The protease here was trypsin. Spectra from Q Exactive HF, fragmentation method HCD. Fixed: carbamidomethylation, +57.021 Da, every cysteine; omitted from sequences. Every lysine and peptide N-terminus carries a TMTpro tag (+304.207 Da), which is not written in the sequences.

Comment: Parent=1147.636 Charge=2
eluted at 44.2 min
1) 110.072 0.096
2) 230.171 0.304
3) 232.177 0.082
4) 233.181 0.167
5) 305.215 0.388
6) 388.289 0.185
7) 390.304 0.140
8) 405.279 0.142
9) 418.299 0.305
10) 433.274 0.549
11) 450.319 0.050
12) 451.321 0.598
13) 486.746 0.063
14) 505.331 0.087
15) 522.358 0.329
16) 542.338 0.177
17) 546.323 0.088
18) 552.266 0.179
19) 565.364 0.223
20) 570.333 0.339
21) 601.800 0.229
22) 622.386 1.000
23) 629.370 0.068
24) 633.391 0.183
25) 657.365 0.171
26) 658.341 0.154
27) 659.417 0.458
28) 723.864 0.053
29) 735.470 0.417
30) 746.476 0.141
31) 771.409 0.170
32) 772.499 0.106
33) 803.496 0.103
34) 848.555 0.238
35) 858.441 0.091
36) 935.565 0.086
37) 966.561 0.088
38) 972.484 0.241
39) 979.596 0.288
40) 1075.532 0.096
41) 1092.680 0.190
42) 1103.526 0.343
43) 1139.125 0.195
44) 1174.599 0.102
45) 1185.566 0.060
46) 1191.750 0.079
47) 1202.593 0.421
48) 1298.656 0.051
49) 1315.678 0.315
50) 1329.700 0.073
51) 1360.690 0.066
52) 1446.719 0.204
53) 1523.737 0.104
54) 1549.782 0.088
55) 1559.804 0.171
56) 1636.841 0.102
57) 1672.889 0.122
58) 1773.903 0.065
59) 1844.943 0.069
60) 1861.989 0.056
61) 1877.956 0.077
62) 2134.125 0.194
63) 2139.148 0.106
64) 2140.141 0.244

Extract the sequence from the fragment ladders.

A neutral mass of 2293.257 Da follows from the precursor at m/z 1147.636 with charge 2+.

Take water plus a proton (19.018) as the start and read the y series from the C-terminus:
y1 451.321: +432.303 = K(+304.21)
y2 565.364: +114.043 = N
y3 622.386: +57.022 = G
y4 735.470: +113.084 = L/I
y5 848.555: +113.085 = L/I
y6 979.596: +131.041 = M
y7 1092.680: +113.084 = L/I
y8 1191.750: +99.070 = V
y(n) 1861.989: +670.239 = a gap that this step does not resolve
Step from the final y ion to the whole peptide (MH+): 432.28 = Q with the terminal +304.21

b series, N-terminal residue first, counted from a proton (1.007):
b1 433.274: +432.267 = Q with the terminal +304.21
b2 570.333: +137.059 = H
b3 657.365: +87.032 = S
b4 771.409: +114.044 = N
b5 858.441: +87.032 = S
b6 972.484: +114.043 = N
b7 1103.526: +131.042 = M
b8 1202.593: +99.067 = V
b9 1315.678: +113.085 = L/I
b10 1446.719: +131.041 = M
b11 1559.804: +113.085 = L/I
b12 1672.889: +113.085 = L/I
Whole peptide (MH+, less water) minus the last b ion: 603.37 = a gap that this step does not resolve

It matches QHSNSNMVIMLIGNK, which is 2293.253 Da by calculation. The steps do not tell L from I, so the letters chosen there are not shown by the ladders.

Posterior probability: 99%
Identified fragments: 622.386 (y3), 451.321 (y1), 433.274 (b1), 1202.593 (b8), 735.470 (y4), 305.215 (whole tag), 1103.526 (b7), 570.333 (b2), 1315.678 (b9), 979.596 (y6), 972.484 (b6), 848.555 (y5), 601.800 (b8^2+), 565.364 (y2), 1446.719 (b10), 1139.125 (p-17^2+), 1092.680 (y7), 552.266 (b7^2+), 542.338 (a2), 1559.804 (b11), 657.365 (b3), 771.409 (b4), 658.341 (b9^2+), 405.279 (a1), 1672.889 (b12), 1174.599 (a8), 1075.532 (a7), 110.072 (imm(H)), 858.441 (b5), 1191.750 (y8), 629.370 (a3), 1185.566 (b8-17), 1861.989 (y14), 723.864 (b10^2+), 1298.656 (b9-17)